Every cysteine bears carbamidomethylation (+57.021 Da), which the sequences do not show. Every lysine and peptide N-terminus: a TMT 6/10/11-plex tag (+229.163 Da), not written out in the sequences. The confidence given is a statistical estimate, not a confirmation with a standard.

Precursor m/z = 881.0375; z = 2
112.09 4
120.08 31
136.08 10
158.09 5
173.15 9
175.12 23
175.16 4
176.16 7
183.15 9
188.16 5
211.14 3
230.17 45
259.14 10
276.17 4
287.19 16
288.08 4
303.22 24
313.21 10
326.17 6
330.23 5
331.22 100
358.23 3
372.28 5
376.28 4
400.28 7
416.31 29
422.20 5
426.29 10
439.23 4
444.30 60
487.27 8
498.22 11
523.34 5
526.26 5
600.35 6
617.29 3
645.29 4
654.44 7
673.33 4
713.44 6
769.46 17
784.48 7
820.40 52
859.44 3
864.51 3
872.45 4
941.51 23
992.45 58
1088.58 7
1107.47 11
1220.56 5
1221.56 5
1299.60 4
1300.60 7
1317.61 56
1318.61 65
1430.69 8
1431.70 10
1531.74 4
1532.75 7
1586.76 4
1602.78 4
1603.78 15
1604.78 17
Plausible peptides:
  QEILAINQVFK - 0.90
PTMs: only the fixed ones | Elemental formula: C76[13C]8H139N17[15N]2O21 | Theoretical neutral mass: 1760.0602 Da | Mass error: +0.1 ppm | Explained intensity: 13% | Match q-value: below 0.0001 | Protein: Pyrethroid hydrolase Ces2a (Ces2a, Q8QZR3) | Taxon: Mus musculus | Neutral mass: 1760.060 Da
Peak assignments:
* 376.28 = y1+
* 523.34 = y2+
* 864.51 = y5+
* 358.23 = b1+
* 487.27 = b2+
* 600.35 = b3+
* 713.44 = b4+
* 784.48 = b5+
* 330.23 = a1+
* 120.08 = immonium F
* 230.17 = intact tag
Likely also present: TIPIDGDFFSYTR (2+), giving y1+ 175.12, y2+ 276.17, y3+ 439.23, b2+ 444.30, y4+ 526.26, b4+ 654.44, y5+ 673.33, b5+ 769.46, y6+ 820.40, b7+ 941.51, y8+ 992.45, b8+ 1088.58, y9+ 1107.47, y10+ 1220.56, y11+ 1317.61, y12+ 1430.69

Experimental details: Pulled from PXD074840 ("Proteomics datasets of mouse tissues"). In terms of species, the sample is from Mus musculus. Experimental condition: strain: C57BL/6N; sex: male and female mixed in TMT set. Digested with trypsin. Spectra were acquired by HCD fragmentation; the instrument was Orbitrap Exploris 240.